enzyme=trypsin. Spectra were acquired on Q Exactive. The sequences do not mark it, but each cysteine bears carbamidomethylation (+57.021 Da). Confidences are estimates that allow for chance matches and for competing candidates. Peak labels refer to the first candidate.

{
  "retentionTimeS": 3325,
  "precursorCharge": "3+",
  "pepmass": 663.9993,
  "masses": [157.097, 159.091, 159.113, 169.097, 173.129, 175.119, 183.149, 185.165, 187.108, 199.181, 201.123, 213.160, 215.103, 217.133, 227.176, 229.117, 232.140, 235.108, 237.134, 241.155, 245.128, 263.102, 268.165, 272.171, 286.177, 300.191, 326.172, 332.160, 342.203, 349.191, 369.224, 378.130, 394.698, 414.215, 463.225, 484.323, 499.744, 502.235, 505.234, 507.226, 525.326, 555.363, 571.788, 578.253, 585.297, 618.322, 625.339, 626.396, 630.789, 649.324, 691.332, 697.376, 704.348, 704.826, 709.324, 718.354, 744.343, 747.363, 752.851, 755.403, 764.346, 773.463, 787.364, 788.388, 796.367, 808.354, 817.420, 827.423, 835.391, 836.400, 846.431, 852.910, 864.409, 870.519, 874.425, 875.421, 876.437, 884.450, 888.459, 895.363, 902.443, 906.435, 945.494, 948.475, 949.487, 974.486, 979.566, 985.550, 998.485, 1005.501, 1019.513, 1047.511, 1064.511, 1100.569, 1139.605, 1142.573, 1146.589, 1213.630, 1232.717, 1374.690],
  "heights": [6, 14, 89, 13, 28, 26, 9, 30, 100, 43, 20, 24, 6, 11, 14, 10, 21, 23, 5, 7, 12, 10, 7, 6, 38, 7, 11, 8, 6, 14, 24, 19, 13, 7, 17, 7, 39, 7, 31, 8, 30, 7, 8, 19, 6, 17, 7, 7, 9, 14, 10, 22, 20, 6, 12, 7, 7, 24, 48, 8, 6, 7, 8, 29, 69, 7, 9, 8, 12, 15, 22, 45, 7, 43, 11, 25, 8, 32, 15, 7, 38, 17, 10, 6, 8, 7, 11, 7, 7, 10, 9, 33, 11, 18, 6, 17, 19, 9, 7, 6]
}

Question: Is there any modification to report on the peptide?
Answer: The answer is yes: deamidation on N11.

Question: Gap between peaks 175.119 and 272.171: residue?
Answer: Gap: 97.052 | Match: proline (P) | Residue mass: 97.053

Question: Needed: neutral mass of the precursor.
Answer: Evaluating 3 × (m/z − 1.00728) gives 1988.976 Da.

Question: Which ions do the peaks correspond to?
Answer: 187.108 -> b2 | 159.113 -> a2 | 796.367 -> y13^2+ | 752.851 -> y12^2+ | 852.910 -> y14^2+ | 499.744 -> y8^2+ | 286.177 -> b3 | 902.443 -> y15^2+ | 525.326 -> y4 | 175.119 -> y1 | 369.224 -> y3 | 697.376 -> y6 | 159.091 -> imm W | 349.191 -> y6^2+ | 169.097 -> b2-H2O | 630.789 -> y10^2+ | 332.160 -> internal SPF | 787.364 -> y13-H2O^2+ | 507.226 -> internal PFFD | 998.485 -> y8 | 268.165 -> b3-H2O | 744.343 -> y12-NH3^2+ | 300.191 -> internal VIS | 272.171 -> y2

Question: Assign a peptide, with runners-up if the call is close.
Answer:
1. SVVISPFFDWN(deam)GDRPPR [firm, 98%]

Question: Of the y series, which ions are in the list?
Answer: y1, y2, y3, y4, y6, y8, y10, y12, y13, y14 and y15.

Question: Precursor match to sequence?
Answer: By calculation the m/z is 663.9988, which means an error of +0.8 ppm.

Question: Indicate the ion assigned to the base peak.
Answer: The signal at m/z 187.108 corresponds to b2, namely the first 2 residues (SV), charge 1+.

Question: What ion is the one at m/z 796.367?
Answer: The peak at m/z 796.367 is assigned to y13^2+, which represents the last 13 residues (SPFFDWNGDRPPR), charge 2+.